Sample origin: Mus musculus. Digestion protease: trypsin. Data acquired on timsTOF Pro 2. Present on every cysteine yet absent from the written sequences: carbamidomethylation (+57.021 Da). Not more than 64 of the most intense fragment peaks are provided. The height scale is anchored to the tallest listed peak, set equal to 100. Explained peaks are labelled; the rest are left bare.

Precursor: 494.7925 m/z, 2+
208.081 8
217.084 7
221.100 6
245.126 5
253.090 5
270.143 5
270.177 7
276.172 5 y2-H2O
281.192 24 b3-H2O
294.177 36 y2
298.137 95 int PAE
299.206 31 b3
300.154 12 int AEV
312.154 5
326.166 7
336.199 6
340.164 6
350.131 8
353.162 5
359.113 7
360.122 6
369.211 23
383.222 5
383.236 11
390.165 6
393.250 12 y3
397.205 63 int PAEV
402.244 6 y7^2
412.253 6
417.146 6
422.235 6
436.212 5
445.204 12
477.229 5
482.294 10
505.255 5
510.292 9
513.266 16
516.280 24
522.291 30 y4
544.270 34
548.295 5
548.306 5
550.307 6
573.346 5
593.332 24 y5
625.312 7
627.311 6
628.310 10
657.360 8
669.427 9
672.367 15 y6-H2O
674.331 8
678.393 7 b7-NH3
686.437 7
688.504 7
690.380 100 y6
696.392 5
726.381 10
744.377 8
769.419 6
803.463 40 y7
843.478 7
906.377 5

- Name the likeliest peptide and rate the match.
  GKLPAEVFK
Certainty: near certain

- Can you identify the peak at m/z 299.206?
  The signal at m/z 299.206 is annotated b3: the first 3 residues (GKL), charge 1+.

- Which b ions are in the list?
  b3.